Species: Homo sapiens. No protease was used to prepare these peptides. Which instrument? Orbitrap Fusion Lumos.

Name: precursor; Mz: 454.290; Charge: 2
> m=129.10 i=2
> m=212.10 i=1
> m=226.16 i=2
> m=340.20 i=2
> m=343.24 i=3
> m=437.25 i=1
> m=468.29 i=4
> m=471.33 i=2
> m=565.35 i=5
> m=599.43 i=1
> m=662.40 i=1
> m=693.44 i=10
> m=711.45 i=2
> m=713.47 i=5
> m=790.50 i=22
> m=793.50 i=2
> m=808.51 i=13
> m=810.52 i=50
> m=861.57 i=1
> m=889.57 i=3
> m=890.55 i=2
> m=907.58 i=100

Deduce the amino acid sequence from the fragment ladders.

The precursor m/z of 454.290 at charge 2+ translates to a neutral mass of 906.565 Da.

y ladder, starting at 19.018 for water plus a proton, read from the C-terminus:
y ion 343.24: +324.22 = a stretch of undetermined residues
y ion 471.33: +128.09 = K
y ion 599.43: +128.10 = K
y ion 713.47: +114.04 = N
y ion 810.52: +97.05 = P
Subtract the last y ion from the whole peptide (MH+): 97.05 = P

b series from the N-terminal end, starting value H+ (1.007):
b ion 437.25: +436.24 = a stretch of undetermined residues
b ion 565.35: +128.10 = K
b ion 662.40: +97.05 = P
b ion 790.50: +128.10 = K
Step from the last b ion to MH+ less water: 99.06 = V

The sequence assigned to this spectrum is PPNKKPKV, and its computed mass is 906.565 Da.

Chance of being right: 99%
Marked peaks:
mz,ion
340.20,int(PNK)
343.24,y3
437.25,b4
468.29,int(PNKK)
471.33,y4
565.35,b5
599.43,y5
662.40,b6
693.44,int(PNKKPK)
713.47,y6
790.50,b7
793.50,y7-17
810.52,y7
907.58,precursor